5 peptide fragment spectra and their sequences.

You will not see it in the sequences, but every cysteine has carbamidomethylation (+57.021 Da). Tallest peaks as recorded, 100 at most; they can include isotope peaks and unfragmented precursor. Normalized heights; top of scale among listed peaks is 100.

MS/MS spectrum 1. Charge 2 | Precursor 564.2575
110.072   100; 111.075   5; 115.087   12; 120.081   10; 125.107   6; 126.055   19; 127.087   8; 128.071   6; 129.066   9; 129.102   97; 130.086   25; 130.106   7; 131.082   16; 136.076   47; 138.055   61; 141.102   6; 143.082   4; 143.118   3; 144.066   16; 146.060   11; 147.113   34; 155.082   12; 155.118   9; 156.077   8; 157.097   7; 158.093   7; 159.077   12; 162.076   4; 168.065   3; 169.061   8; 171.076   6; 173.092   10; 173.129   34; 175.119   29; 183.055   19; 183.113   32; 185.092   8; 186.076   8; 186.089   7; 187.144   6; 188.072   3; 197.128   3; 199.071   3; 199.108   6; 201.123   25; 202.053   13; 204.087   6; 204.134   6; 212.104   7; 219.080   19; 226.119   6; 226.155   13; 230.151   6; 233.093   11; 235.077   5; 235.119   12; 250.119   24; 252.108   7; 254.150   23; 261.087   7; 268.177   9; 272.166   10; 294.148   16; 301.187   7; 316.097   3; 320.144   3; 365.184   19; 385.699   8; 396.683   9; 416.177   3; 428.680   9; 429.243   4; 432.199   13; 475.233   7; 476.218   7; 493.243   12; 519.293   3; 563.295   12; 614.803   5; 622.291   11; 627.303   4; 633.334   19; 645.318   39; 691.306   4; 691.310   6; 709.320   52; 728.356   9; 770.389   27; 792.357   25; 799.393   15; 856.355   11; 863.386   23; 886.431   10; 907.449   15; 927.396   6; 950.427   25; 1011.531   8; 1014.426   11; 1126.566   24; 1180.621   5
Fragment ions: y1-H2O (129.10); y1-NH3 (130.09); y1-H2O+i (130.11); y1 (147.11); a2 (173.13); b2-H2O (183.11); b2 (201.12); y2-CH4SO (230.15); b3-H2O (254.15); b3 (272.17); y2 (294.15); y3-CH4SO (301.19); y3 (365.18); y7-CH4SO^2 (396.68); int(SEQA) (416.18); y7^2 (428.68); y4-CH4SO (429.24); y4-H2O (475.23); y4-NH3 (476.22); y4 (493.24); y5 (622.29); y6-CH4SO (645.32); y6-H2O (691.31); y6 (709.32); y7-CH4SO (792.36); y7 (856.36); y8 (927.40); y9-CH4SO (950.43); y9 (1014.43)
Sequence: LSAM[+15.9949]SEQAM[+15.9949]K (99%)
Explained intensity: 39%; Cleavages seen: 9 of 9; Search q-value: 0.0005

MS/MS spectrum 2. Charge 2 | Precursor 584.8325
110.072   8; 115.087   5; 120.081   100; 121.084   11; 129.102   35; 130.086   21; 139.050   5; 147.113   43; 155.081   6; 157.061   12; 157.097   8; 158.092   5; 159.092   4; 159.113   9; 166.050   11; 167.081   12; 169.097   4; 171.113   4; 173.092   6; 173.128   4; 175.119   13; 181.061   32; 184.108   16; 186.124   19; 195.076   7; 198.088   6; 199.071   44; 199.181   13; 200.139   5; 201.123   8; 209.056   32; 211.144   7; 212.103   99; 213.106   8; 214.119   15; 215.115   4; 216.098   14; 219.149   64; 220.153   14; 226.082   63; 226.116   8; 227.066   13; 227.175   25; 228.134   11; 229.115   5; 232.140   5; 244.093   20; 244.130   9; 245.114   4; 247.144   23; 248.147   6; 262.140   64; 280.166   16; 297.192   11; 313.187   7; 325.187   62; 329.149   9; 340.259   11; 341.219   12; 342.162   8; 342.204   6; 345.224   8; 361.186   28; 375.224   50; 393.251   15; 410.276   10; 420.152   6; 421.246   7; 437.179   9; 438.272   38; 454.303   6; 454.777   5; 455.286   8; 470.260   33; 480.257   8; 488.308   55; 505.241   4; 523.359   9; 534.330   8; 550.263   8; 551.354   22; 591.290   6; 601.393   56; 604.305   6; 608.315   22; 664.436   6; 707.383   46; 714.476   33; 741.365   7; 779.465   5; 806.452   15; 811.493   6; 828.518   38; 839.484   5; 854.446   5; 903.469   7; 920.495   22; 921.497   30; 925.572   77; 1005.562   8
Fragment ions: y1-H2O (129.10); y1-NH3 (130.09); y1 (147.11); a2 (216.10); b2-H2O (226.08); b2-NH3 (227.07); b2 (244.09); y2-H2O (244.13); y2-NH3 (245.11); y2 (262.14); int(PNI) (325.19); int(ILL) (340.26); int(NIL) (341.22); int(LLD) (342.20); y3 (375.22); b4-H2O (437.18); int(PNIL) (438.27); int(NILL) (454.30); y8-NH3^2 (454.78); int(LLLD) (455.29); y4 (488.31); b5-H2O (550.26); int(PNILL) (551.35); y5 (601.39); int(PNILLL) (664.44); y6 (714.48); y7-NH3 (811.49); y7 (828.52); y8 (925.57)
Sequence: ENPNILLLDK (99%)
Explained intensity: 42%; Cleavages seen: 8 of 9; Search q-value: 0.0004; Source protein: peptidylprolyl isomerase (LOC118269798, A0A2H1W3B0)

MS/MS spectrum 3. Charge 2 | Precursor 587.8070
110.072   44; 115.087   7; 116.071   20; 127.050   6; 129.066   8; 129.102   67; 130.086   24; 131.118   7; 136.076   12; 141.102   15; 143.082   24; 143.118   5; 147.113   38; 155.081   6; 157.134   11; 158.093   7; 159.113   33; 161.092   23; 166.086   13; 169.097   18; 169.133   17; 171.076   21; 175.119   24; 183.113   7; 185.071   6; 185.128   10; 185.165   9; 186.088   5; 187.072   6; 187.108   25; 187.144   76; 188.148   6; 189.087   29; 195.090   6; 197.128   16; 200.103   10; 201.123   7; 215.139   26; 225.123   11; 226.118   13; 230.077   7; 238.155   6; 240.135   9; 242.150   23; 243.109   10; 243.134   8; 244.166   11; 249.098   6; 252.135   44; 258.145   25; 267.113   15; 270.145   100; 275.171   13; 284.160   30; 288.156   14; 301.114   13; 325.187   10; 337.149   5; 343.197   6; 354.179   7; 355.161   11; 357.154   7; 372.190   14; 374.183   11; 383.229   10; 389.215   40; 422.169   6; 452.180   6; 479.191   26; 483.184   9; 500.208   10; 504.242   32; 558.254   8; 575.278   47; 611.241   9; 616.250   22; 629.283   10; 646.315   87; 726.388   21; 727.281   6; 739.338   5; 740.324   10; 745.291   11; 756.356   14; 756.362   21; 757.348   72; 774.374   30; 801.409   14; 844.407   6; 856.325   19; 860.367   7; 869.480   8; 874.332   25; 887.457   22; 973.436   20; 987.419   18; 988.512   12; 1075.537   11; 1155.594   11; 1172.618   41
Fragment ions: y1-H2O (129.10); y1-NH3 (130.09); y1 (147.11); a2 (159.11); b2-H2O (169.10); b2 (187.11); y2-NH3 (258.15); b3-H2O (270.15); y2 (275.17); b3 (288.16); int(ADN) (301.11); int(TLQ-H2O) (325.19); int(TLQ) (343.20); y3-NH3 (372.19); b4-H2O (383.23); y3 (389.22); y4 (504.24); y5-NH3 (558.25); y5 (575.28); y6-NH3 (629.28); y6 (646.32); y7-H2O (756.36); y7-NH3 (757.35); y7 (774.37); y8 (887.46); y9 (988.51); y10 (1075.54)
Sequence: VSTLQAADNQK (99%)
Explained intensity: 43%; Cleavages seen: 10 of 10; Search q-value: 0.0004

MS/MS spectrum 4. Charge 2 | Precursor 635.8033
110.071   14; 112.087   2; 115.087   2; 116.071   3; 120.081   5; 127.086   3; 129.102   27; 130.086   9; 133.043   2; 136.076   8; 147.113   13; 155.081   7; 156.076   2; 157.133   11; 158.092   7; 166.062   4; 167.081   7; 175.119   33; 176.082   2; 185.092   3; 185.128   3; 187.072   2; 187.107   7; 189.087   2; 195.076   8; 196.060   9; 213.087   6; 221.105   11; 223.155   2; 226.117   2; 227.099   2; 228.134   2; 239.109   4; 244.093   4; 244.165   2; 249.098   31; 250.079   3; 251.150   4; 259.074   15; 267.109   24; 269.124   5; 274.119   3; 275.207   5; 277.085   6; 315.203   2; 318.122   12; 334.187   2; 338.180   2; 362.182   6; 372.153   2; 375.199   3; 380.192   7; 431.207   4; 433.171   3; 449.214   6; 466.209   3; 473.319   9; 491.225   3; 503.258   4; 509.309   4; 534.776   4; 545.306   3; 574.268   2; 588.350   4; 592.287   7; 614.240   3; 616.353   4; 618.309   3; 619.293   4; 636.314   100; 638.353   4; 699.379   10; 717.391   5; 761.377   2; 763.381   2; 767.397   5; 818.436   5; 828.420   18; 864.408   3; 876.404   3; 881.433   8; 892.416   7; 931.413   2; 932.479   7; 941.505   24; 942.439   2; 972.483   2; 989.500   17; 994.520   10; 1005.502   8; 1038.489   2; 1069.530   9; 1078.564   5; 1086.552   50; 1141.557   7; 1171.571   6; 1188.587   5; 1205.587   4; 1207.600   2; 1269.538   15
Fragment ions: immonium F (120.08); y1-H2O (129.10); y1-NH3 (130.09); y1 (147.11); b2-CH4SO (213.09); b2-H2O (259.07); y2 (275.21); b2 (277.09); y6-H2O^2 (375.20); y4 (509.31); y5 (638.35); y6 (767.40); y7-NH3 (864.41); y7 (881.43); y8 (994.52); y9 (1141.56)
Sequence: EM[+15.9949]LNEESFKK (90%)
Explained intensity: 17%; Cleavages seen: 8 of 9; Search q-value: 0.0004

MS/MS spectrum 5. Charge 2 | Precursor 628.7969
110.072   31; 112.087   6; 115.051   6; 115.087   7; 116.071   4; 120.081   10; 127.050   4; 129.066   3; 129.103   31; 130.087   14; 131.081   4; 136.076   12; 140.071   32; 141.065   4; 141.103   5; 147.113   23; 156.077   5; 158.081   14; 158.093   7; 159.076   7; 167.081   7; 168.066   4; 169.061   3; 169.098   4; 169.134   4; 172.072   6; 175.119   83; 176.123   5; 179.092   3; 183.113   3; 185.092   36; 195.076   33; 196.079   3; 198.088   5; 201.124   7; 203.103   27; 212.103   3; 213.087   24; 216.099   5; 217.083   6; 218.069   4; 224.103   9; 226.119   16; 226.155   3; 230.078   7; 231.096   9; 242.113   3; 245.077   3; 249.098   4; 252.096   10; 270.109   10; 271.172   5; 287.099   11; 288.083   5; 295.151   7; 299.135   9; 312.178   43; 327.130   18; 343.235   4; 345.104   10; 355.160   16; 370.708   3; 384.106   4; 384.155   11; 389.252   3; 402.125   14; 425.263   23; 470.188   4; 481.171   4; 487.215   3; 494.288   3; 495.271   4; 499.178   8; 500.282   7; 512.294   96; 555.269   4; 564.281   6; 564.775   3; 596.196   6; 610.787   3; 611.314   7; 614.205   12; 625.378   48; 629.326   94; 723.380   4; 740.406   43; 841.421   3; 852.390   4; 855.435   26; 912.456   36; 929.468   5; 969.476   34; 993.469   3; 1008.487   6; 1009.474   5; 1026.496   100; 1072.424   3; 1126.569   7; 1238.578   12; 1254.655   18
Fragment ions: immonium H (110.07); immonium R-NH3 (112.09); int(GG) (115.05); int(TG-CO) (131.08); int(TG-H2O) (141.07); y1-NH3 (158.09); int(TG) (159.08); int(GGG) (172.07); y1 (175.12); y1+i (176.12); int(IS-H2O) (183.11); int(TGG-H2O) (198.09); int(IS) (201.12); a2 (203.10); b2-H2O (213.09); int(TGG) (216.10); int(GGD) (230.08); b2 (231.10); b3-H2O (270.11); int(GGGD) (287.10); int(GDD) (288.08); y2-NH3 (295.15); y2 (312.18); b4-H2O (327.13); int(GGDD) (345.10); y6^2 (370.71); b5-H2O (384.16); y3 (425.26); y4-H2O (494.29); y4-NH3 (495.27); b6-H2O (499.18); y4 (512.29); y11-H2O^2 (555.27); y11^2 (564.28); b7-H2O (614.21); y5 (625.38); y6-NH3 (723.38); y6 (740.41); y7 (855.44); y8 (912.46); y9 (969.48); y10-H2O (1008.49); y10-NH3 (1009.47); y10 (1026.50)
Sequence: ETGGGDDISLHR (99%)
Explained intensity: 59%; Cleavages seen: 11 of 11; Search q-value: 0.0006

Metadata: Species listed for the study: Spodoptera frugiperda and Trichoplusia ni. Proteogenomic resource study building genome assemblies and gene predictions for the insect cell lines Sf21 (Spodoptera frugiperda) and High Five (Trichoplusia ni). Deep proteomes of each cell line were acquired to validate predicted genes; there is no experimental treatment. The protein sample was treated with trypsin for digestion. Fragments with a clear isotope pattern were recalculated as singly charged ions.